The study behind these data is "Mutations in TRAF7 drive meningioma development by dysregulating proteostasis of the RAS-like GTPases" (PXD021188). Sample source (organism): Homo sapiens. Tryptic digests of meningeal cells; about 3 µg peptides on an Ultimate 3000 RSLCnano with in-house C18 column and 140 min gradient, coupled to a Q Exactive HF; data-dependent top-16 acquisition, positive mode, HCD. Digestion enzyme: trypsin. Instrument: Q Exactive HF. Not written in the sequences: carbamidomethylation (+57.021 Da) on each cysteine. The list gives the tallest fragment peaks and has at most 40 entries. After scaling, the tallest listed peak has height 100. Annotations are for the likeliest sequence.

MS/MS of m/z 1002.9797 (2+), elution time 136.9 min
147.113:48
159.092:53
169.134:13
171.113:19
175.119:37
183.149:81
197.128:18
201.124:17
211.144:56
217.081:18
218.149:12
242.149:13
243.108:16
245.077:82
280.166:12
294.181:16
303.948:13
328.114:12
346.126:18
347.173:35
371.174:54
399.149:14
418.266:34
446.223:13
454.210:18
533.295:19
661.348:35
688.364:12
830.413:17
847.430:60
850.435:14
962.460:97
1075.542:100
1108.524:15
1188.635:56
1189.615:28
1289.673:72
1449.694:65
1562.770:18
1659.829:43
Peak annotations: y1 = 147.113; y2 = 218.149; y4 = 418.266; y5 = 533.295; y6 = 661.348; y7 = 847.430; y8 = 962.460; y9 = 1075.542; y10 = 1188.635; y11 = 1289.673; y12 = 1449.694; y13 = 1562.770; y14 = 1659.829; y14^2 = 830.413; b2 = 245.077; b3 = 346.126; y2-NH3 = 201.124; b3-H2O = 328.114; a2 = 217.081; int. PL-CO = 183.149; int. PL = 211.144; int. PLC = 371.174; Imm-W = 159.092
ID: DETPLCTLLDWQDSLAK
Match probability: 99%
PTMs: only the fixed ones | Theoretical neutral mass: 2003.9510 Da | Explained intensity: 78% | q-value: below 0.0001 | Protein match: AT-rich interactive domain-containing protein 1A (ARID1A, O14497)